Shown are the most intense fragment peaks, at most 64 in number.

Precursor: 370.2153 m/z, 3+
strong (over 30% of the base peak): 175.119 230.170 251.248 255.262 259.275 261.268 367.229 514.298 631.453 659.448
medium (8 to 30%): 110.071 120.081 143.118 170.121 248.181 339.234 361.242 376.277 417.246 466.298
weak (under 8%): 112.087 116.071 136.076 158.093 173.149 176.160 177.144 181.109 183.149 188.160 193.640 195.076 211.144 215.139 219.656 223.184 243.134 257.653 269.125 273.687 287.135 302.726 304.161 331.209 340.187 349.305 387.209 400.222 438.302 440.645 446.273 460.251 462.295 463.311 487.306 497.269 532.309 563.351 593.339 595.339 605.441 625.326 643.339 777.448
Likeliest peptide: [TMT6plex]-HVEPLER (confidence 99%)
Mods: a TMT 6/10/11-plex tag on the N-terminus; Monoisotopic mass: 1107.6239 Da; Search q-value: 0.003; Source protein: Serpin H1 (Serpinh1, P19324); Precursor neutral mass: 1107.624 Da; Peptide ends: one end was not made by the enzyme
Peak assignments: 175.119 -> y1; 304.161 -> y2; 417.246 -> y3; 514.298 -> y4; 257.653 -> y4²⁺; 643.339 -> y5; 367.229 -> b1; 466.298 -> b2; 595.339 -> b3; 158.093 -> y1-NH3; 287.135 -> y2-NH3; 400.222 -> y3-NH3; 497.269 -> y4-NH3; 625.326 -> y5-H2O; 339.234 -> a1; 438.302 -> a2; 340.187 -> EPL internal; 110.071 -> imm. H; 112.087 -> imm. R-NH3; 230.170 -> tag ion

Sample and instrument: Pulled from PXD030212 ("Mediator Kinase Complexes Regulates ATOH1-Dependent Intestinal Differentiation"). The sample comes from Mus musculus. Conditions of this sample: material: small intestinal organoids. Digestion of the proteins employed trypsin. The measurements were made on Orbitrap Exploris 480.